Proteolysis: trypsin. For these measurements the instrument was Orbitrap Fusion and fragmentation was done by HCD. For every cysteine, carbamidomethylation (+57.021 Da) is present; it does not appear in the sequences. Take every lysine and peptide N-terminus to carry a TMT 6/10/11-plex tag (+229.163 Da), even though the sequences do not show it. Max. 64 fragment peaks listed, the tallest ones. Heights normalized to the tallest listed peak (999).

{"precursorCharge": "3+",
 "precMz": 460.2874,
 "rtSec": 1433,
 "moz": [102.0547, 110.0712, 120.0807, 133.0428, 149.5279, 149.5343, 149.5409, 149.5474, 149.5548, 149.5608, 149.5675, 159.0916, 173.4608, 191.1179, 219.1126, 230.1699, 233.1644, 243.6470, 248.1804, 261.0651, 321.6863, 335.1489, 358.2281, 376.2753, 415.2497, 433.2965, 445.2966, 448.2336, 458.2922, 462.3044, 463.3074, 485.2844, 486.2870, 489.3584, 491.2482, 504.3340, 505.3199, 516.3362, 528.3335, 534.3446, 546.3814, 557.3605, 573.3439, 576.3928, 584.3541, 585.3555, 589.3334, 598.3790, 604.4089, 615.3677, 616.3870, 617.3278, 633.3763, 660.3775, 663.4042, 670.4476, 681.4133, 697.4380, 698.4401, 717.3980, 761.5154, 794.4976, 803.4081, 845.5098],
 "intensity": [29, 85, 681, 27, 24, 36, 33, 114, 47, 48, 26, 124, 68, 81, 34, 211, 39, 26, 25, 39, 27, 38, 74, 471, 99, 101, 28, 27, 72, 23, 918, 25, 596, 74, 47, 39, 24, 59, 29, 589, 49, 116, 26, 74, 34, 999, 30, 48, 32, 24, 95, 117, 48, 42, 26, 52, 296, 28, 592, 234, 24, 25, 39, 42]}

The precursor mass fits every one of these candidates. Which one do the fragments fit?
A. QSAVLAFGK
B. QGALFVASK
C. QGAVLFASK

C (QGAVLFASK). Matched b and y ions: 4 for A, 7 for B and 11 for C.

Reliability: 99%
Peak assignments: 376.28 = y1; 463.31 = y2; 534.34 = y3; 681.41 = y4; 794.50 = y5; 358.23 = b1; 415.25 = b2; 486.29 = b3; 585.36 = b4; 698.44 = b5; 845.51 = b6; 445.30 = y2-H2O; 516.34 = y3-H2O; 663.40 = y4-H2O; 458.29 = a3; 557.36 = a4; 670.45 = a5; 191.12 = int. FA-CO; 219.11 = int. FA; 120.08 = Imm-F; 230.17 = intact tag